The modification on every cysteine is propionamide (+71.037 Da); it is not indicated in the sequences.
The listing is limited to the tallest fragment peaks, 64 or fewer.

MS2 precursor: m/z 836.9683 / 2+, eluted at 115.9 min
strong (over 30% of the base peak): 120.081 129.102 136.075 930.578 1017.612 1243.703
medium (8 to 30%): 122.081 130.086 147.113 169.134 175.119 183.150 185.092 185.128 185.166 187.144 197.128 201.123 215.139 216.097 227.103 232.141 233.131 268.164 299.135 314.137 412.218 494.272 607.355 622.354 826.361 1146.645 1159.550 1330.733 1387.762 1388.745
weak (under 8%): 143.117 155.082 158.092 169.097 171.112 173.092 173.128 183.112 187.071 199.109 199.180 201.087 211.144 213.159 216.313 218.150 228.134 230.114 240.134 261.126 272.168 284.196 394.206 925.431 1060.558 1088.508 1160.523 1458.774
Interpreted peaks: [(175.119, "y1"), (232.141, "y2"), (494.272, "y4"), (607.355, "y5"), (930.578, "y8"), (1017.612, "y9"), (1146.645, "y10"), (1243.703, "y11"), (622.354, "y11++"), (1330.733, "y12"), (1387.762, "y13"), (215.139, "b2"), (158.092, "y1-NH3"), (197.128, "b2-H2O"), (268.164, "b3-H2O"), (412.218, "b5-H2O"), (187.144, "a2"), (155.082, "int. TA-H2O"), (173.092, "int. TA"), (183.150, "int. PL-CO"), (185.092, "int. SP"), (199.109, "int. PE-CO"), (211.144, "int. PL"), (216.097, "int. AGS"), (227.103, "int. PE"), (230.114, "int. TAG"), (314.137, "int. SPE"), (136.075, "imm(Y)")]
Proposed sequence: LTAGSPESPLLIYVGR
Match confidence: confident, 99%
Mods: none
Theoretical neutral mass: 1671.9196 Da
Intensity explained: 60%
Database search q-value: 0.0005
From protein: Glycosyl transferase family 1 domain-containing protein (PANT1444_LOCUS3063, A0A7S0E2X3)
Location: 24-39
Measured neutral mass: 1671.922 Da

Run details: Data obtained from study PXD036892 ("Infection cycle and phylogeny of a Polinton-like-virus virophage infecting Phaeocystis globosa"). Sample details: method: Q Exactive HF. Cleaved with trypsin. For these spectra the fragmentation method was HCD.